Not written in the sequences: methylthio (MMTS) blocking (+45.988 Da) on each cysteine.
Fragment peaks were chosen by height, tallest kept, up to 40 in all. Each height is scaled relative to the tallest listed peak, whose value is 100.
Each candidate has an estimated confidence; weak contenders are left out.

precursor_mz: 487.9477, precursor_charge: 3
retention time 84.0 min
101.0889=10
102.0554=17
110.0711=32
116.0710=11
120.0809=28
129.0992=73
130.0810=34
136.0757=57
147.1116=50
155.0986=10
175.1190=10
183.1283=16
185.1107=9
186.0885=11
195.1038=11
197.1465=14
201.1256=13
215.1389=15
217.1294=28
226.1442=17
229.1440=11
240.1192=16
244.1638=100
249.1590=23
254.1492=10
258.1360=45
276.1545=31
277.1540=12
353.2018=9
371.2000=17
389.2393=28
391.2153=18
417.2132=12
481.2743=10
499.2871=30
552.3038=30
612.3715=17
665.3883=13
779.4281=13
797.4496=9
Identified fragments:
y1 +K 147.11
y2 +E 276.15
y3 +I 389.24
y4 +Y 552.30
y5 +L 665.39
y6 +N 779.43
b4 499.29
b5 +L 612.37
b7 +AN 797.45
b4-H2O 481.27
imm. E 102.06
imm. Y 136.08
Best match: KLQELANLYIEK (confident, 99%)
PTMs: none
Chemical formula: C67H112N16O20
Theoretical neutral mass: 1460.8239 Da
Explained intensity: 33%
Bonds covered: 8 of 11
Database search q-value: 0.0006
Observed mass: 1460.821 Da
Order not fixed by the main ion series: K1-E4

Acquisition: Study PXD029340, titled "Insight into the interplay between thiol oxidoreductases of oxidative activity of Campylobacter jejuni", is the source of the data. The biological material was derived from Campylobacter jejuni subsp. jejuni 81116. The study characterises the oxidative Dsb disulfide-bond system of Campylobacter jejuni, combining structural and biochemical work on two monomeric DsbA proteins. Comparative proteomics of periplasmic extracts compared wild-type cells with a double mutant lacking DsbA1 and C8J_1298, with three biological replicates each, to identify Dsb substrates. Conditions of this sample: strain: 81116; genome: CP000814; material: cells; extract: periplasmic proteins (osmotic shock, TCA precipitation); medium: BHI with 5% fetal bovine serum; time: 16-18 h; setting: microaerobic, 37 °C. Proteolytic enzyme: trypsin. These spectra were measured on Q Exactive.